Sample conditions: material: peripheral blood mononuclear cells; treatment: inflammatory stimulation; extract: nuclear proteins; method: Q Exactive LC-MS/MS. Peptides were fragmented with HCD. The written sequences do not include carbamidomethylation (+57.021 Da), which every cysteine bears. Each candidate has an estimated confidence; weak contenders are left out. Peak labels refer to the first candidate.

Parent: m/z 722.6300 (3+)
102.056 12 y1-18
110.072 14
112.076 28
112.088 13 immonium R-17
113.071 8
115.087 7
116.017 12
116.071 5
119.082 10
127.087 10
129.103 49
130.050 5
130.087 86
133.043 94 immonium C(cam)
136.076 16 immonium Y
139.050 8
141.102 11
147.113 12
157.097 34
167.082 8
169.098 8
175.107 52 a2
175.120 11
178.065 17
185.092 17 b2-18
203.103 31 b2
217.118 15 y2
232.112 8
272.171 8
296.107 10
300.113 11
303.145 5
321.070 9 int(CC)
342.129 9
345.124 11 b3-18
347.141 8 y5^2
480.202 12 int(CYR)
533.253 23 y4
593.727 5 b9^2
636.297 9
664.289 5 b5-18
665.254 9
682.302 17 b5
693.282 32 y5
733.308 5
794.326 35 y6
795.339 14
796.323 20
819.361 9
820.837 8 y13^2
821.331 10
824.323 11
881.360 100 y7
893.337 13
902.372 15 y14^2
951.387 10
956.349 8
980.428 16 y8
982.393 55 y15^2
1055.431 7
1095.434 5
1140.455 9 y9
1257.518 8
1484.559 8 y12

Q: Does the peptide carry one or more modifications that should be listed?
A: No, none.

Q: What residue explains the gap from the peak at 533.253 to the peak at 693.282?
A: A residue mass of 160.031, that of cysteine (C) with carbamidomethylation, matches the observed gap of 160.029.

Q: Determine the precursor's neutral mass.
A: 2164.868 Da, found by subtracting 1.00728 from the m/z and multiplying the difference by 3.

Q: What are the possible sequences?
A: TTCYRPSCCVSTCCRPT
Match probability: 99%
Alternatives: none found

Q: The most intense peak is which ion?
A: Identity of m/z 881.360: y7 - the last 7 residues (STCCRPT), charge 1+.